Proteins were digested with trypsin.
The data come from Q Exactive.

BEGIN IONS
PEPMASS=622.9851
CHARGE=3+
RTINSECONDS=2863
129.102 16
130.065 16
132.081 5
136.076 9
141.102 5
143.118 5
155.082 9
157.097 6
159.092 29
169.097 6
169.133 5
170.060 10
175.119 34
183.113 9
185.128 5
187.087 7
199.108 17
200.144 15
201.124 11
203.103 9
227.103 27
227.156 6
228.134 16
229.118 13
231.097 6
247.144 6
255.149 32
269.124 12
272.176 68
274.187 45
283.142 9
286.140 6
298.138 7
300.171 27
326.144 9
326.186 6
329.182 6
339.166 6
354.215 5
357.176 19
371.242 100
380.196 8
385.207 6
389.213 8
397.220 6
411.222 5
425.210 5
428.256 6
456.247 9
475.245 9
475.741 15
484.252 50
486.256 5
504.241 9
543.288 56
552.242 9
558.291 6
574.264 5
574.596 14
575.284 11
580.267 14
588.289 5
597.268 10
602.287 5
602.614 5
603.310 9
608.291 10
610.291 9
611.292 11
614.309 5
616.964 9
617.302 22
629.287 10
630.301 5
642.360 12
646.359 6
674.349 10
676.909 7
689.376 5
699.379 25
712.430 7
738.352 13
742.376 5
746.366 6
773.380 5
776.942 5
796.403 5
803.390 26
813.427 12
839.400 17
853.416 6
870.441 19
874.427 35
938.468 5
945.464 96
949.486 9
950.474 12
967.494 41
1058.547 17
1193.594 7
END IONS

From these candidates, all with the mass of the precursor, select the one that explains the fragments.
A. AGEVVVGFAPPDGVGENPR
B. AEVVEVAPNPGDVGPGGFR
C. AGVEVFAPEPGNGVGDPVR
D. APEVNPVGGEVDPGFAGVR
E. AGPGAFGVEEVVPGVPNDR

Answer: C, AGVEVFAPEPGNGVGDPVR. b and y ions that find a matching peak: 4 for A, 2 for B, 16 for C, 5 for D and 2 for E.

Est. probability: 99%
Assignments:
m/z 175.119: y(1)
m/z 228.134: b(3)
m/z 269.124: PGN internal
m/z 274.187: y(2)
m/z 286.140: GVE internal
m/z 298.138: APE internal
m/z 326.144: PGNG internal
m/z 329.182: a(4)
m/z 339.166: b(4)-H2O
m/z 354.215: y(3)-NH3
m/z 357.176: b(4)
m/z 371.242: y(3)
m/z 385.207: GVEV internal
m/z 456.247: b(5)
m/z 475.245: y(10)-H2O²⁺
m/z 475.741: y(10)-NH3²⁺
m/z 484.252: y(10)²⁺
m/z 543.288: y(5)
m/z 552.242: PEPGNG internal
m/z 588.289: y(12)-H2O²⁺
m/z 603.310: b(6)
m/z 617.302: precursor-NH3³⁺
m/z 642.360: y(6)
m/z 646.359: a(7)
m/z 674.349: b(7)
m/z 699.379: y(7)
m/z 796.403: y(8)-NH3
m/z 813.427: y(8)
m/z 853.416: y(9)-NH3
m/z 870.441: y(9)
m/z 949.486: y(10)-H2O
m/z 950.474: y(10)-NH3
m/z 967.494: y(10)
m/z 1193.594: y(12)